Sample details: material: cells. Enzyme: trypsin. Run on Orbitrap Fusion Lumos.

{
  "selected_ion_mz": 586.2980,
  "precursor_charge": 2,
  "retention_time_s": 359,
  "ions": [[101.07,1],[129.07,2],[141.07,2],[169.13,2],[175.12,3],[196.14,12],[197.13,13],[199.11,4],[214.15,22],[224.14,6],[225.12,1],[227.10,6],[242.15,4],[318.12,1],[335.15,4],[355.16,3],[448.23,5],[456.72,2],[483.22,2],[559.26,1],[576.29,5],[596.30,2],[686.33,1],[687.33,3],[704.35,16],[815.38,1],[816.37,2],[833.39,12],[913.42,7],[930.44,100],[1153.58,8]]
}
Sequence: QLPEQQLC[+57.0215]R
Confidence: 99%
Chemical formula: C48H82N16O16S | Monoisotopic mass: 1170.5815 Da | Precursor mass error: -0.1 ppm | Intensity explained: 85% | Bonds covered: 7 of 8 | Observed mass: 1170.581 Da | Order not shown by the fragments: Q1-L2
Ion assignments:
m/z 175.12: y1
m/z 335.15: y2
m/z 448.23: y3
m/z 576.29: y4
m/z 704.35: y5
m/z 833.39: y6
m/z 930.44: y7
m/z 242.15: b2
m/z 596.30: b5
m/z 318.12: y2-NH3
m/z 559.26: y4-NH3
m/z 687.33: y5-NH3
m/z 815.38: y6-H2O
m/z 816.37: y6-NH3
m/z 913.42: y7-NH3
m/z 456.72: y7-H2O++
m/z 224.14: b2-H2O
m/z 225.12: b2-NH3
m/z 101.07: a1
m/z 214.15: a2
m/z 199.11: int PE-CO
m/z 227.10: int PE
m/z 355.16: int PEQ
m/z 483.22: int PEQQ